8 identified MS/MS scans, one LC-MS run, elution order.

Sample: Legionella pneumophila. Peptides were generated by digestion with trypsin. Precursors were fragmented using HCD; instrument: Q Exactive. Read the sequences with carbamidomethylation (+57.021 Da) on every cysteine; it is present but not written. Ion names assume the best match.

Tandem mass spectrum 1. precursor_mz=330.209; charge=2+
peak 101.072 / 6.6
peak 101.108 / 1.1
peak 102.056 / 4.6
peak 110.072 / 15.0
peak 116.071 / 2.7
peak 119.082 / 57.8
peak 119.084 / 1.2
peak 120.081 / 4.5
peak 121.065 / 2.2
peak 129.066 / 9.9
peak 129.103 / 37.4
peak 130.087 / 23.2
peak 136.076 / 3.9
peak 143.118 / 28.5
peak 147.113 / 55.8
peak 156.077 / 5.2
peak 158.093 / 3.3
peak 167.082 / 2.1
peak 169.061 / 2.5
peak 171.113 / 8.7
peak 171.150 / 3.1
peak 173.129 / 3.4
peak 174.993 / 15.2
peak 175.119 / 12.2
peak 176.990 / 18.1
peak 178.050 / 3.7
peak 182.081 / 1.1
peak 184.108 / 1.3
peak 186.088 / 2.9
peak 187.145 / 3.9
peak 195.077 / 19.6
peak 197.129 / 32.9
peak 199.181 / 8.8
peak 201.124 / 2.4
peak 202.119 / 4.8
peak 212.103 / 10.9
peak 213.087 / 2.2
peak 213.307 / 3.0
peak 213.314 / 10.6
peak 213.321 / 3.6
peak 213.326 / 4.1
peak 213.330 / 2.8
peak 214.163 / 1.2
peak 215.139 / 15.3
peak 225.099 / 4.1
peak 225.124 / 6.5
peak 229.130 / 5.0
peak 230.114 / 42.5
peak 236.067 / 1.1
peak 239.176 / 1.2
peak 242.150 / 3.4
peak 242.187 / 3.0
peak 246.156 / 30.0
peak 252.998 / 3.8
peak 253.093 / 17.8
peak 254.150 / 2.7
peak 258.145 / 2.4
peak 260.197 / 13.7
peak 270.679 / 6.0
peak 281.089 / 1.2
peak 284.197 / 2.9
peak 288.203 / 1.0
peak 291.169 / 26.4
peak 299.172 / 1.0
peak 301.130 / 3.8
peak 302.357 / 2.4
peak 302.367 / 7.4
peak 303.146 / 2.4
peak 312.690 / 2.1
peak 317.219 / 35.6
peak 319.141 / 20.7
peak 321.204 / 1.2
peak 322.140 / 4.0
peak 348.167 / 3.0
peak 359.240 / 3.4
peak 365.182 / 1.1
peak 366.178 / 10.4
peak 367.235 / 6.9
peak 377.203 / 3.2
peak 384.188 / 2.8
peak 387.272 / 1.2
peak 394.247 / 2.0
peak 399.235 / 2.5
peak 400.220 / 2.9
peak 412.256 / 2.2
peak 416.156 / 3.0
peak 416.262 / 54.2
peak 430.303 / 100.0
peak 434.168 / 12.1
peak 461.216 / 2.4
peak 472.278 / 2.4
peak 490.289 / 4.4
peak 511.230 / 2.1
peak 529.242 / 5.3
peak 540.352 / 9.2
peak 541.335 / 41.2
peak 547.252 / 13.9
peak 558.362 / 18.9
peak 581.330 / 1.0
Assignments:
y1 147.113
y2 260.197
y3 317.219
y4 430.303
b2 129.066
b3 230.114
b5 400.220
y1-H2O 129.103
y1-NH3 130.087
y2-H2O 242.187
b3-H2O 212.103
a2 101.072
a3 202.119
precursor-H2O++ 321.204
internal-LGI 284.197
immonium K 101.108
Best hit: AGTLGIK
Match confidence: good
Not ruled out: none found
Modifications: none | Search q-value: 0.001 | Protein: Copper-exporting P-type ATPase (copA, Q5ZWR1) | Protein positions: 588-594 | Organism: Legionella pneumophila | Precursor neutral mass: 658.403 Da | Cleavage: one end was not made by the enzyme

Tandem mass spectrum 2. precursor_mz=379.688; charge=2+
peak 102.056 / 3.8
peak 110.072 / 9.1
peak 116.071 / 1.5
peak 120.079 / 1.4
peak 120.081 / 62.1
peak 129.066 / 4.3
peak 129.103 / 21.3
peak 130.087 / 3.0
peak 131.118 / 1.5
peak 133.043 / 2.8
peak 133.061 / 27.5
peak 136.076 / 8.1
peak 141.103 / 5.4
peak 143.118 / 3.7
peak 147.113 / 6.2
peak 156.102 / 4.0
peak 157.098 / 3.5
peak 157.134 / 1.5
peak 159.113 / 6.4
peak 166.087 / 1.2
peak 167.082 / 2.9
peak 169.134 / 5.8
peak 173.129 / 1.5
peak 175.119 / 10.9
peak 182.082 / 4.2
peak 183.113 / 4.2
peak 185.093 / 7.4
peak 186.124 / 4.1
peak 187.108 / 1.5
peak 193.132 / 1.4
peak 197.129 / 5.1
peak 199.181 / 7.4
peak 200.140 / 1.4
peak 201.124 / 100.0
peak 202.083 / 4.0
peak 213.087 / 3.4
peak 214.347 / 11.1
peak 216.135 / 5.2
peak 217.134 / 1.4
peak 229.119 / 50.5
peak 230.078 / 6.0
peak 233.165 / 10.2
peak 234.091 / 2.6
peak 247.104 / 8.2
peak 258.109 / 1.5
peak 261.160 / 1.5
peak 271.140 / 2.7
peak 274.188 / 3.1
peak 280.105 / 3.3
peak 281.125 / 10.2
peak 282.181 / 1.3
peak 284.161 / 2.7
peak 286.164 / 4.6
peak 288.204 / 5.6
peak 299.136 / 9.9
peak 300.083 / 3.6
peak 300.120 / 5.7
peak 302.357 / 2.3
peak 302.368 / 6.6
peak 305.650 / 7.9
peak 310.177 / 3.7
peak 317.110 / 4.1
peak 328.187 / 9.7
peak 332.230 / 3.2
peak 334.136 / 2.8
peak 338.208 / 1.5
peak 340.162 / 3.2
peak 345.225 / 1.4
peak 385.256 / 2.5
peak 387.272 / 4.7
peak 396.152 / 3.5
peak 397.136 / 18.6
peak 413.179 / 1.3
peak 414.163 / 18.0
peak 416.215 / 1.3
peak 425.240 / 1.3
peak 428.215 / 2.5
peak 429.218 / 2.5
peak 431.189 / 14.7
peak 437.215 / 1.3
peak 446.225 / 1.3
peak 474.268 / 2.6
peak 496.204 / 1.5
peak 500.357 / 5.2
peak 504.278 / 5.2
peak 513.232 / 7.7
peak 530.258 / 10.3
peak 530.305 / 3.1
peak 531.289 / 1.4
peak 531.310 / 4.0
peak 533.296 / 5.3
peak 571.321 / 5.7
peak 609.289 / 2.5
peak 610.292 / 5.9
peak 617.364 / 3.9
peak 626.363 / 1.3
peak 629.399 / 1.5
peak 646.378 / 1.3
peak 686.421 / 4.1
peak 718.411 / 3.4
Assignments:
y1 133.061
y2 247.104
y3 334.136
y4 431.189
y5 530.258
b2 229.119
b3 328.187
b4 425.240
y2-NH3 230.078
y3-NH3 317.110
y4-H2O 413.179
y4-NH3 414.163
y5-NH3 513.232
b3-H2O 310.177
b6-NH3 609.289
a2 201.124
internal-PSN-H2O 281.125
internal-VPS 284.161
internal-PSN 299.136
Best hit: DIVPSNN
Match confidence: firm
Not ruled out: none found
Modifications: none | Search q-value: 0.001 | Precursor neutral mass: 757.361 Da | Cleavage: one end was not made by the enzyme

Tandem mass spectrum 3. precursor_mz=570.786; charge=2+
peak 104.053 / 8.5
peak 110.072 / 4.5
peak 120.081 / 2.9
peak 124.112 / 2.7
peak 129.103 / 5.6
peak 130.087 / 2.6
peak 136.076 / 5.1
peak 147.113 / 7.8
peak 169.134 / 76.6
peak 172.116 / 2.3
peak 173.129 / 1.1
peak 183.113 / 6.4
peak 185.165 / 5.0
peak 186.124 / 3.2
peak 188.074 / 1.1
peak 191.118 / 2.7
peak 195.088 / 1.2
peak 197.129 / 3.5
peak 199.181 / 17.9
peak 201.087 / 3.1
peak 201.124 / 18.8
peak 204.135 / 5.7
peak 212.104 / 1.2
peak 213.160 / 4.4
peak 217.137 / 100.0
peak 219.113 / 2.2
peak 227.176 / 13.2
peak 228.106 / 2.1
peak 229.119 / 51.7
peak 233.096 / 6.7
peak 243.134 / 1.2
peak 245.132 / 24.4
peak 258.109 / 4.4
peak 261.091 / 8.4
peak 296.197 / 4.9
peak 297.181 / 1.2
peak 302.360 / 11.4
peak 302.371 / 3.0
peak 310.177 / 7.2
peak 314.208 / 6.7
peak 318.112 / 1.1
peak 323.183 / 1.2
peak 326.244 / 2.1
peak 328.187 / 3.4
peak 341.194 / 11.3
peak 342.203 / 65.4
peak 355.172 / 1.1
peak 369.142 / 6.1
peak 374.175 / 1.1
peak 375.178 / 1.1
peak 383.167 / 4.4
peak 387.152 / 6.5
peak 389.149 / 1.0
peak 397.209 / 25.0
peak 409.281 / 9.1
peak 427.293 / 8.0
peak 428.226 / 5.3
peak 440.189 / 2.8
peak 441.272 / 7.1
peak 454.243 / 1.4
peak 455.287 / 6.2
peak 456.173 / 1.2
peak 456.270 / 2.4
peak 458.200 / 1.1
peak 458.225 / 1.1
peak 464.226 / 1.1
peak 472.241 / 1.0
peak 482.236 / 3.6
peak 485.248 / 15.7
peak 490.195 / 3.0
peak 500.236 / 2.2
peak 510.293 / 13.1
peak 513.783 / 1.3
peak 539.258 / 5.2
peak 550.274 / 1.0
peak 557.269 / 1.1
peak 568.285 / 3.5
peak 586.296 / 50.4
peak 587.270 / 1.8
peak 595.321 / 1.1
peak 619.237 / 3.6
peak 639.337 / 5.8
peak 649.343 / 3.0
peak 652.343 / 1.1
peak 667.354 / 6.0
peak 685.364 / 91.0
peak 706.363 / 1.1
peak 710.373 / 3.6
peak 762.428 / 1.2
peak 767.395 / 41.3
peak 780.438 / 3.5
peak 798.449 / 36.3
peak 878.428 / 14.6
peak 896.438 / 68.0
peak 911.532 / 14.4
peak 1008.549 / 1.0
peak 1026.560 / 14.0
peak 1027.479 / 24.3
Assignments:
y1 147.113
y2 310.177
y3 397.209
y4 510.293
y5 639.337
y6 710.373
y7 767.395
y8 896.438
y9 1027.479
b2 245.132
b3 374.175
y1-H2O 129.103
y1-NH3 130.087
y8-H2O 878.428
a2 217.137
internal-EGA 258.109
internal-MEG 318.112
internal-EGAE 387.152
internal-MEGA 389.149
immonium M 104.053
immonium Y 136.076
Best hit: IMEGAEISYK
Match confidence: firm
Not ruled out: none found
Modifications: none | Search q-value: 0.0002 | Precursor neutral mass: 1139.557 Da | Cleavage: one end was not made by the enzyme

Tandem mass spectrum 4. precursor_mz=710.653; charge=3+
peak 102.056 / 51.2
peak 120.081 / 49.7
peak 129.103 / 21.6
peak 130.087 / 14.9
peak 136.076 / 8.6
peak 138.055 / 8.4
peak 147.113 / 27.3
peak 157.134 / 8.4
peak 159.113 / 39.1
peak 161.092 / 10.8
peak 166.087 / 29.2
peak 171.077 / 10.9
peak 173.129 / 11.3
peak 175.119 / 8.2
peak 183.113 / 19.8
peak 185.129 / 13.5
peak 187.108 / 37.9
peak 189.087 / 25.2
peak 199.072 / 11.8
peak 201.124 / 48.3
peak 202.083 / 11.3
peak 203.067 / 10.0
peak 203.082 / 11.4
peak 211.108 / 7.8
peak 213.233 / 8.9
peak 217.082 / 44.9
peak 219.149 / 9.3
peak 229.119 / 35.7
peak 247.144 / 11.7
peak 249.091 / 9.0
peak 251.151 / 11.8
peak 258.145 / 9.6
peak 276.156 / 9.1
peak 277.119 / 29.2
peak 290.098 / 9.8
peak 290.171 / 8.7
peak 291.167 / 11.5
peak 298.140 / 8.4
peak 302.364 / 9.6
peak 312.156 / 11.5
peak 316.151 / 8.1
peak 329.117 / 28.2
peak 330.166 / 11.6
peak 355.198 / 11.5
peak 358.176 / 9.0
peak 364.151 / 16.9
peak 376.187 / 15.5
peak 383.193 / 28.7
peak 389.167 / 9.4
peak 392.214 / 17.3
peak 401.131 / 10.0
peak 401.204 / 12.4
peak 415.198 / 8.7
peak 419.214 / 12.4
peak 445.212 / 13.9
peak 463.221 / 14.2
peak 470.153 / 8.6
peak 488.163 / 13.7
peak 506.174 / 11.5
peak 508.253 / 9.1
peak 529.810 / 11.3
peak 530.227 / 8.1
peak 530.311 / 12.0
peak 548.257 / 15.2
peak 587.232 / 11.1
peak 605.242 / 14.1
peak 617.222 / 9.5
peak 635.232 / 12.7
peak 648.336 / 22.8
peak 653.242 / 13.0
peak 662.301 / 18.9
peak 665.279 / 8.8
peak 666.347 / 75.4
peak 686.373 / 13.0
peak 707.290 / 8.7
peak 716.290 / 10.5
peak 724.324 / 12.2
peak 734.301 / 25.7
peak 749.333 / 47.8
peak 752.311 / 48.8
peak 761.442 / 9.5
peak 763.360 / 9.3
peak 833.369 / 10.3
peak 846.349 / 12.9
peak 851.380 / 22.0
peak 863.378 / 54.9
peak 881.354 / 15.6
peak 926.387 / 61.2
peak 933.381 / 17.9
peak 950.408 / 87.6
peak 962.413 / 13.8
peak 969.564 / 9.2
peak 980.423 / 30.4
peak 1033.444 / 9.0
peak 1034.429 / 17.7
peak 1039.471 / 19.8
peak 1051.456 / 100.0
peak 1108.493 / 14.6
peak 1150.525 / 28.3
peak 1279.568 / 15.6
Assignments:
y1 147.113
y2 276.156
y3 419.214
y4 548.257
y5 662.301
y6 749.333
y7 863.378
y8 950.408
y9 1051.456
y10 1150.525
y11 1279.568
y13++ 763.360
b2 187.108
b4 389.167
b6 605.242
b7 752.311
b8 851.380
b9 980.423
y1-H2O 129.103
y1-NH3 130.087
y2-H2O 258.145
y3-H2O 401.204
y7-NH3 846.349
y8-NH3 933.381
y9-H2O 1033.444
y9-NH3 1034.429
b6-H2O 587.232
b7-H2O 734.301
b8-H2O 833.369
b9-H2O 962.413
a2 159.113
internal-TS-CO 161.092
internal-TS-H2O 171.077
internal-VT-CO 173.129
internal-VT-H2O 183.113
internal-TS 189.087
internal-SE-H2O 199.072
internal-VT 201.124
internal-SN 202.083
internal-SD 203.067
internal-VE-H2O 211.108
internal-SE 217.082
internal-FV-CO 219.149
internal-VE 229.119
internal-FV 247.144
internal-EF 277.119
internal-SSD 290.098
internal-EVT-H2O 312.156
internal-EVT 330.166
internal-EFV-H2O 358.176
internal-SEF 364.151
internal-EFV 376.187
internal-SEFV 463.221
immonium E 102.056
immonium F 120.081
Best hit: VSSDSEFVEVTSNSNEE(+14.02)EK
Match confidence: good
Not ruled out: VSSDSEFVEVTSNSNEEE(+14.02)K (speculative)
Same sequence; the site is what is uncertain.
Modifications: methylation on E17 | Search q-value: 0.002 | Protein: Small ribosomal subunit protein uS2 (rpsB, Q5ZUS8) | Protein positions: 233-251 | Organism: Legionella pneumophila | Precursor neutral mass: 2128.937 Da

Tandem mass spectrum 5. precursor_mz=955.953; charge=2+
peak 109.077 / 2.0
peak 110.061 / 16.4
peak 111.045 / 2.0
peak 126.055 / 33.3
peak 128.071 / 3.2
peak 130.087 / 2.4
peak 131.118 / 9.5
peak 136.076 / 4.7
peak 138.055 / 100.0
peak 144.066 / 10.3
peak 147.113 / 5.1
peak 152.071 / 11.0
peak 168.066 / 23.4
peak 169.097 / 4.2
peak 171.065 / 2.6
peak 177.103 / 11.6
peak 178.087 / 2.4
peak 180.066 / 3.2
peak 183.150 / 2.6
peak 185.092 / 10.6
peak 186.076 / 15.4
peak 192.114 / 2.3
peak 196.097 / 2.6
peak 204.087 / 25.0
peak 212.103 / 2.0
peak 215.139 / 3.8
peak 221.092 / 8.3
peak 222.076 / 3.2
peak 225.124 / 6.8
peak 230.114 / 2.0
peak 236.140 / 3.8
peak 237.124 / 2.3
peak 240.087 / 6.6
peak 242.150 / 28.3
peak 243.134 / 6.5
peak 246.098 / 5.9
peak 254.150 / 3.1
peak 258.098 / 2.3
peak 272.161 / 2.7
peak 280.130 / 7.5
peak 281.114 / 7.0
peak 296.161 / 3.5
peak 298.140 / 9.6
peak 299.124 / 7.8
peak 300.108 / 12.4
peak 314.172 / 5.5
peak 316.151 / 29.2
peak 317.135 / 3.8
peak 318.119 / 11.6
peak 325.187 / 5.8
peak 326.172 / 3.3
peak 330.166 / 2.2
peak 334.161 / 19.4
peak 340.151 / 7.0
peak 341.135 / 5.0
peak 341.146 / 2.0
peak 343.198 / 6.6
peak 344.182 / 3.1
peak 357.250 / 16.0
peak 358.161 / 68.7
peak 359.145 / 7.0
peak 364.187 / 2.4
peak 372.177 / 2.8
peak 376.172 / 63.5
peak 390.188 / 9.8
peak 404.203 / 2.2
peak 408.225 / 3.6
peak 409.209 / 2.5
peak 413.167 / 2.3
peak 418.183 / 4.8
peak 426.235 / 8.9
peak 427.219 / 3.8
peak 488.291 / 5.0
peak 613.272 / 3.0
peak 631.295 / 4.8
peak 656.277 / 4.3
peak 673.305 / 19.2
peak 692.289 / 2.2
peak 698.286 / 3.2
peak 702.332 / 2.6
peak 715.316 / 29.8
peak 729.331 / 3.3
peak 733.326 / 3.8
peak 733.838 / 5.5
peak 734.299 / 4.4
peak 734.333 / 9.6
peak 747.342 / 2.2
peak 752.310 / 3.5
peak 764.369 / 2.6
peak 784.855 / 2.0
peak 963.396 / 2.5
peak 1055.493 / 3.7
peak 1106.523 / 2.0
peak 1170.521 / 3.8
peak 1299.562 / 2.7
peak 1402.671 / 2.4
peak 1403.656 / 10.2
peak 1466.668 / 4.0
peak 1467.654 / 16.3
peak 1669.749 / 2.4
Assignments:
y1 147.113
y3 357.250
y4 488.291
y6 764.369
y8 1055.493
y9 1170.521
y10 1299.562
y12 1467.654
y12++ 734.333
y13++ 784.855
y14 1669.749
b2 242.150
b3 343.198
y1-NH3 130.087
y6-NH3 747.342
y9-CH4SO 1106.523
y12-CH4SO 1403.656
y12-CH4SO++ 702.332
b2-NH3 225.124
b3-H2O 325.187
b3-NH3 326.172
b4-H2O 426.235
b4-NH3 427.219
immonium Y 136.076
Best hit: LQTTPAQ(+0.98)DYQM(+15.99)EMPIK
Match confidence: good
Not ruled out: none found
Modifications: deamidation on Q7 and oxidation on M11 | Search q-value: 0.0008 | Precursor neutral mass: 1909.891 Da

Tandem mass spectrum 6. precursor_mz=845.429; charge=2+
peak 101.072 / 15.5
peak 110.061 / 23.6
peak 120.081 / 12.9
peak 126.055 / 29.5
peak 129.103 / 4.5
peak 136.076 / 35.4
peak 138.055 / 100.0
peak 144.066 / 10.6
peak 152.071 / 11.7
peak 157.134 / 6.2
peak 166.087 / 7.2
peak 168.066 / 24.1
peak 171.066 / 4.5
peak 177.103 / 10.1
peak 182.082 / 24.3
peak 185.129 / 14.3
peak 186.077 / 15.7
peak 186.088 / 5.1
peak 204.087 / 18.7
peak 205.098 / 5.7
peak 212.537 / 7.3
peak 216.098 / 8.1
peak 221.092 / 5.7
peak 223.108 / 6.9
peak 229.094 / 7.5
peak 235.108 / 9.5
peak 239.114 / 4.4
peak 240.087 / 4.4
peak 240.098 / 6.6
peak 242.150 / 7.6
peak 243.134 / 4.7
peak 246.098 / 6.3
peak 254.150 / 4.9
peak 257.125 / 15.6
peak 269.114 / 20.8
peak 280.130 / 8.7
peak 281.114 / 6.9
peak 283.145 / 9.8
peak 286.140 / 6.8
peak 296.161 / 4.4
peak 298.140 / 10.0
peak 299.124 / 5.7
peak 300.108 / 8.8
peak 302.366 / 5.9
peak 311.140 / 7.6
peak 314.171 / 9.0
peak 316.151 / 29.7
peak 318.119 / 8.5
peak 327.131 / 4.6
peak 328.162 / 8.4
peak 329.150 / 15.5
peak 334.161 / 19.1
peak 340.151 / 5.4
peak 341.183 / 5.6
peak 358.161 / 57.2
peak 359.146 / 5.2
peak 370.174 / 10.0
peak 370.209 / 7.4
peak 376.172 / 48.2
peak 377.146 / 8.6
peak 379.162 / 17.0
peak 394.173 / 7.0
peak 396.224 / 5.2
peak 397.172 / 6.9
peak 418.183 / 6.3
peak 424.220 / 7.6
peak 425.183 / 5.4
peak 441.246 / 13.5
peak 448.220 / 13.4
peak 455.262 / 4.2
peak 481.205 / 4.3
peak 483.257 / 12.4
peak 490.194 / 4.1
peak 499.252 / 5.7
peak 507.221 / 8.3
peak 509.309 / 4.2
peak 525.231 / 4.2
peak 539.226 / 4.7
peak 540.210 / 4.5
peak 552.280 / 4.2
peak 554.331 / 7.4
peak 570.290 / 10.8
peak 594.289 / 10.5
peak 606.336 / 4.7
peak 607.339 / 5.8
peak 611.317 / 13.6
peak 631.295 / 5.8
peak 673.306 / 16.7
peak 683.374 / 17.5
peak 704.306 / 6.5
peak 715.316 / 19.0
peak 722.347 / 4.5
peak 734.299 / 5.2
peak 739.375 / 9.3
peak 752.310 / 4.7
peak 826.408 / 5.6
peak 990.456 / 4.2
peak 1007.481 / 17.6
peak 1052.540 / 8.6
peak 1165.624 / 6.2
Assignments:
y1 182.082
y2 269.114
y3 397.172
y4 525.231
y9 1007.481
b2 185.129
b5 441.246
b6 554.331
b7 683.374
b11 1052.540
b12 1165.624
y3-H2O 379.162
y4-H2O 507.221
y9-NH3 990.456
b5-NH3 424.220
a2 157.134
immonium Q 101.072
immonium Y 136.076
Best hit: IAAGQLEPTGNIQQSY
Match confidence: firm
Not ruled out: none found
Modifications: none | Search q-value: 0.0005 | Precursor neutral mass: 1688.843 Da | Cleavage: one end was not made by the enzyme

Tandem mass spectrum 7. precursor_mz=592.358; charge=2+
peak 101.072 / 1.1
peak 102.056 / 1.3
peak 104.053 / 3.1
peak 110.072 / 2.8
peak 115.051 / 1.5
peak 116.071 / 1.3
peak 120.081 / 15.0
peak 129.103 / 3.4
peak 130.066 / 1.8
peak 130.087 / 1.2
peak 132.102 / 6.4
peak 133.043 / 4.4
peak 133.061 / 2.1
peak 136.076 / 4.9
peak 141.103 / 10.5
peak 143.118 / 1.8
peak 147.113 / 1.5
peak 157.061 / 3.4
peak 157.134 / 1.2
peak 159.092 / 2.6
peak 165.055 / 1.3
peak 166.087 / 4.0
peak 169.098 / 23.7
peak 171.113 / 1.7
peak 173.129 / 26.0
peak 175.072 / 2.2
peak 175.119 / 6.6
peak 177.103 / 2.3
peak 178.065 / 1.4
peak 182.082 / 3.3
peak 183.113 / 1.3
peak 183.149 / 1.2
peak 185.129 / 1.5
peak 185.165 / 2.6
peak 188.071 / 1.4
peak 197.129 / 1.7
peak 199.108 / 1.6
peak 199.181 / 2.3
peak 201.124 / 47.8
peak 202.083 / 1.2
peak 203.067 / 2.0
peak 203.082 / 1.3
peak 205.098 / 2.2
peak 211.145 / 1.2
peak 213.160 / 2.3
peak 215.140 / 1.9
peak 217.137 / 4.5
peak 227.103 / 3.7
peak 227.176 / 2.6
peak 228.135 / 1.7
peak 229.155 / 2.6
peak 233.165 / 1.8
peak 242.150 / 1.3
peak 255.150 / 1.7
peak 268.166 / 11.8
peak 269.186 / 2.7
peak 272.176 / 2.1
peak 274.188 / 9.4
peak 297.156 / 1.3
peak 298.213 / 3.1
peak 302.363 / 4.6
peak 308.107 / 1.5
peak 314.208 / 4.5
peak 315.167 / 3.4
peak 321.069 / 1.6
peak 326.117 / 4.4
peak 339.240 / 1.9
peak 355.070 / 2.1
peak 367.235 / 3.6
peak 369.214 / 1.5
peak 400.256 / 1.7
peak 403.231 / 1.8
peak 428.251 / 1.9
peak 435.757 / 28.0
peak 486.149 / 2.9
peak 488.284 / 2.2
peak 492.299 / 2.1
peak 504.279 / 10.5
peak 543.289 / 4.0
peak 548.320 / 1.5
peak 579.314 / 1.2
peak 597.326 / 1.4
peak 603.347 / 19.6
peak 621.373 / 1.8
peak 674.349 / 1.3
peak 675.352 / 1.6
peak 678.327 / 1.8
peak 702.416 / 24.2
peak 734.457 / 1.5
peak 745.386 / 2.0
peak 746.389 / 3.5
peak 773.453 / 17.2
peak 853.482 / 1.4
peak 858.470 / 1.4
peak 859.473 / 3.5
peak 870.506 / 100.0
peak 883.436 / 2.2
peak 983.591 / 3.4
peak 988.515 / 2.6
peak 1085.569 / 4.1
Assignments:
y1 175.119
y2 274.188
y3 403.231
y4 504.279
y5 603.347
y6 702.416
y7 773.453
y8 870.506
y8++ 435.757
y9 983.591
y9++ 492.299
b2 201.124
b3 314.208
y8-NH3 853.482
b2-H2O 183.113
a2 173.129
internal-PA-CO 141.103
internal-AV-CO 143.118
internal-PA 169.098
internal-AV 171.113
internal-IP-CO 183.149
internal-LI-CO 199.181
internal-IP 211.145
internal-LI 227.176
internal-PAV 268.166
internal-PAVV 367.235
internal-PAVVTE 597.326
immonium E 102.056
Best hit: SLIPAVVTEVR
Match confidence: firm
Not ruled out: none found
Modifications: none | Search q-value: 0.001 | Precursor neutral mass: 1182.701 Da | Cleavage: one end was not made by the enzyme

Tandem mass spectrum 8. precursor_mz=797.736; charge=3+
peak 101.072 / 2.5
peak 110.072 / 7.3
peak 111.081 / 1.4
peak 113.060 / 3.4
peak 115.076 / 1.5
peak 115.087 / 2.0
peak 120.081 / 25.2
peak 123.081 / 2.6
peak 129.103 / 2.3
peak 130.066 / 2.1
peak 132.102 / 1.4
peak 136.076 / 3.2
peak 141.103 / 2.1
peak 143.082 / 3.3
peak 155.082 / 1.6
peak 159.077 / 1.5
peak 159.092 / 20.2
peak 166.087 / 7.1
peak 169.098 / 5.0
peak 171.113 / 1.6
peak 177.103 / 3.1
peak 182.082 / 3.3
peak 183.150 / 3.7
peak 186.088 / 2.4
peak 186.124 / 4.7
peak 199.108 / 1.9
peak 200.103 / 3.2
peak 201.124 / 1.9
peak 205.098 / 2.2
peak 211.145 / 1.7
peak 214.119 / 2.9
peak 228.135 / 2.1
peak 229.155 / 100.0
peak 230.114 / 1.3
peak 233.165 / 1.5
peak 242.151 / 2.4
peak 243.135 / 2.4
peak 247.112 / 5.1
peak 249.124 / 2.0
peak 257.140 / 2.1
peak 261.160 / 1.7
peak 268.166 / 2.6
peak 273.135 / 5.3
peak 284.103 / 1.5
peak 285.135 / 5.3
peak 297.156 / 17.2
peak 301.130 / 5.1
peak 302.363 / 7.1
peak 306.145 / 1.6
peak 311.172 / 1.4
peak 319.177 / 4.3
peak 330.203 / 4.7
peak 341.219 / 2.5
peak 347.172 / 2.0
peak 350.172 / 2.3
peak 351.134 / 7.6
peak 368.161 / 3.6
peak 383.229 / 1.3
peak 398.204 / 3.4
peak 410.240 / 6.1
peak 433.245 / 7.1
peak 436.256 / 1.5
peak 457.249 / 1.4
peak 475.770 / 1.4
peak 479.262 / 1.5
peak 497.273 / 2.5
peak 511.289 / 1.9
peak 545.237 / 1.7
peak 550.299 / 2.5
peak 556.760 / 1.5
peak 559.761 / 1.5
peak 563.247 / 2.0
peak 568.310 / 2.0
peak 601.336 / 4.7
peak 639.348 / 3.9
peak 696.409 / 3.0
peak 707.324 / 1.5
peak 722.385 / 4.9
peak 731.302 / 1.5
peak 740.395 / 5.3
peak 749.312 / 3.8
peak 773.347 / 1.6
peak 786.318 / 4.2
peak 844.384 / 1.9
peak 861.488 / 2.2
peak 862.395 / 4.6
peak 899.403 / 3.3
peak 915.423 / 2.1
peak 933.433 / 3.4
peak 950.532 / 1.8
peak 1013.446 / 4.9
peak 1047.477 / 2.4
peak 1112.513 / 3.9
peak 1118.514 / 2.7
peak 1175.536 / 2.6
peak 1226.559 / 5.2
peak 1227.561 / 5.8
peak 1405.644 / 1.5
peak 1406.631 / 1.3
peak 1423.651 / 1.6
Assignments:
y1 132.102
y2 229.155
y3 330.203
b2 143.082
b3 200.103
b4 347.172
b6 563.247
b8 749.312
b9 862.395
b10 933.433
b11 1047.477
b12 1118.514
b13 1175.536
b15 1423.651
y2-H2O 211.145
y4-H2O 383.229
y10-H2O 950.532
b6-H2O 545.237
b8-H2O 731.302
b9-H2O 844.384
b10-H2O 915.423
b15-H2O 1405.644
b15-NH3 1406.631
a2 115.087
a4 319.177
internal-SAA 230.114
internal-PAQ 297.156
internal-GFT 306.145
internal-TPAQ 398.204
internal-PAQI 410.240
internal-PAQIS 497.273
internal-PAQISA 568.310
immonium Q 101.072
immonium F 120.081
Best hit: AAGFTDADLANAGFTPAQISAATPL
Match confidence: firm
Not ruled out: none found
Modifications: none | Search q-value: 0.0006 | Precursor neutral mass: 2390.186 Da | Cleavage: one end was not made by the enzyme